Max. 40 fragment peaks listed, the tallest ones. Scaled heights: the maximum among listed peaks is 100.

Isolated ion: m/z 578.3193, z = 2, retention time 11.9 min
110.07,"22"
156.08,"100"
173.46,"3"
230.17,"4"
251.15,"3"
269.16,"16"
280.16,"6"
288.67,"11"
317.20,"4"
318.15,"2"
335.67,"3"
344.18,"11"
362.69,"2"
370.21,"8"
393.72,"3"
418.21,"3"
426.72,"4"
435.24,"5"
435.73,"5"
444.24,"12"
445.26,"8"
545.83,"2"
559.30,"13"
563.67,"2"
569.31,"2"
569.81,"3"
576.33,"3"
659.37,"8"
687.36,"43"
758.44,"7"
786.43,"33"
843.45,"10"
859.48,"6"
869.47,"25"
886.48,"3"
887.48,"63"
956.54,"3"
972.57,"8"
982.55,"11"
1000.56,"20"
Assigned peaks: 156.08 (y1 +H), 269.16 (y2 +I), 370.21 (y3 +T), 317.20 (b1 +[TMT6plex]-S), 445.26 (b2 +Q), 559.30 (b3 +N), 687.36 (b4 +Q), 786.43 (b5 +V), 887.48 (b6 +T), 1000.56 (b7 +I), 251.15 (y2-H2O), 869.47 (b6-H2O), 982.55 (b7-H2O), 659.37 (a4), 758.44 (a5), 859.48 (a6), 972.57 (a7), 569.31 (precursor-H2O++), 110.07 (H immonium), 230.17 (tag ion), 569.81 (precursor-H2O++ M+1)
Match: [TMT6plex]-SQNQVTIH [firm]
Modified residues: a TMT 6/10/11-plex tag on the N-terminus | Formula: C46[13C]4H83N14[15N]O16 | Theoretical neutral mass: 1154.6247 Da | Precursor error: -0.5 ppm | Share of listed intensity explained: 81% | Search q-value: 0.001 | Cleavage: one end was not made by the enzyme

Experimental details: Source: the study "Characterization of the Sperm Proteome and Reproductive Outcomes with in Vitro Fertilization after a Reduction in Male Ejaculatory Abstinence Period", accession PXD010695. The material is from Homo sapiens. The protease used was trypsin. Acquisition: HCD on Orbitrap Fusion.